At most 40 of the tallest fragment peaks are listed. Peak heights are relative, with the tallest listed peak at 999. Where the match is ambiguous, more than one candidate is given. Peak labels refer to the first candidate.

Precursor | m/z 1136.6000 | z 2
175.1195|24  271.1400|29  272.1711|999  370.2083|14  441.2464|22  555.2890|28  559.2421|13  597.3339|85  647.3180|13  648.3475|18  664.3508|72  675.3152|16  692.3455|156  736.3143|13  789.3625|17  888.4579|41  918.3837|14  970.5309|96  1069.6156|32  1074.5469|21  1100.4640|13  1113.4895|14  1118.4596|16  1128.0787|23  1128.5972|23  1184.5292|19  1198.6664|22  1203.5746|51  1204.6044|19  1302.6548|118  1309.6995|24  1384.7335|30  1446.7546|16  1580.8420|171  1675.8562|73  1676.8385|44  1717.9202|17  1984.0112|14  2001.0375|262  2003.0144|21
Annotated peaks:
175.1195 → y1 +R
272.1711 → y2 +P
597.3339 → y5 +PID
970.5309 → y8 +PYL
1069.6156 → y9 +V
1384.7335 → y11 +WE
1580.8420 → y13 +PV
1717.9202 → y14 +H
271.1400 → b3 +AAQ
370.2083 → b4 +V
441.2464 → b5 +A
555.2890 → b6 +N
692.3455 → b7 +H
888.4579 → b9 +PV
1074.5469 → b10 +W
1203.5746 → b11 +E
1302.6548 → b12 +V
1675.8562 → b15 +PYL
2001.0375 → b18 +PID
675.3152 → b7-NH3
1984.0112 → b18-NH3
664.3508 → a7
1128.0787 → parent-NH3++
What it could be: {"AAQVANHPVWEVPYLPIDPR": 0.99}
Modifications: none
Calculated monoisotopic mass: 2271.1800 Da
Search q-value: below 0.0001
Measured neutral mass: 2271.185 Da

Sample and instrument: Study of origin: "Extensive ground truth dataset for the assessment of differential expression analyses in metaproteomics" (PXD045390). The digestion used trypsin. Note that the data were acquired on Orbitrap Exploris 480 with HCD fragmentation.